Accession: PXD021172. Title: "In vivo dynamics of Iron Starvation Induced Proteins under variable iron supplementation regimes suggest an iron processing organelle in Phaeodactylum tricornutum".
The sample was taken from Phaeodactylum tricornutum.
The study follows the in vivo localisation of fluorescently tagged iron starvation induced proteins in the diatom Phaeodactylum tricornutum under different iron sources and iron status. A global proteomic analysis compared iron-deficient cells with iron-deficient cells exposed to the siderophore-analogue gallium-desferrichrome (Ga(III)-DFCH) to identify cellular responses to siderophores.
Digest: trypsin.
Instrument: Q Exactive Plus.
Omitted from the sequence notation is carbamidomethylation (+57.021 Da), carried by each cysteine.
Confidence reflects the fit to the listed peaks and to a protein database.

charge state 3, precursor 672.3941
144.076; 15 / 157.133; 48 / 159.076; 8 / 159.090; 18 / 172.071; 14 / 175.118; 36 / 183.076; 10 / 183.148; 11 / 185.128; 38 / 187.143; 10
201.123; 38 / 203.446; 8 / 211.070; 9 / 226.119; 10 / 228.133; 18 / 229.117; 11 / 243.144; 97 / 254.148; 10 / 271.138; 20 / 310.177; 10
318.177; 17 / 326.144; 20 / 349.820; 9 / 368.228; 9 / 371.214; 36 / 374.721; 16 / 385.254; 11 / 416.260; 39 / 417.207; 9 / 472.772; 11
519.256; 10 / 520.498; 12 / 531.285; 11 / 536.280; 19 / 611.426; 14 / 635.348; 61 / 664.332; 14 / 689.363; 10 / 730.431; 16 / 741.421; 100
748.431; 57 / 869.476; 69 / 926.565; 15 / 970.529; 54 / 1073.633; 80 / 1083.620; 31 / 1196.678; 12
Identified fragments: y1+ 175.118; y3+ 416.260; y4+ 531.285; y6+ 741.421; y6++ 371.214; y8+ 869.476; y9+ 970.529; y10+ 1083.620; y11+ 1196.678; b2+ 185.128; a2+ 157.133; int GAP 226.119; int PGGN 326.144; int PGGNPL 536.280
Sequence: ALPGGNPLVILTGAPLDLQR [highly likely]
PTMs: none; Formula: C91H155N25O26; Monoisotopic mass: 2014.1575 Da; Precursor error: +1.5 ppm; Intensity explained: 44%; Bonds covered: 9 of 19; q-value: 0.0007; Taxon: Phaeodactylum tricornutum; Observed mass: 2014.160 Da; Stretches of unproven order: A1-L2, P3-V9, G13-A14, P15-L16, L18-Q19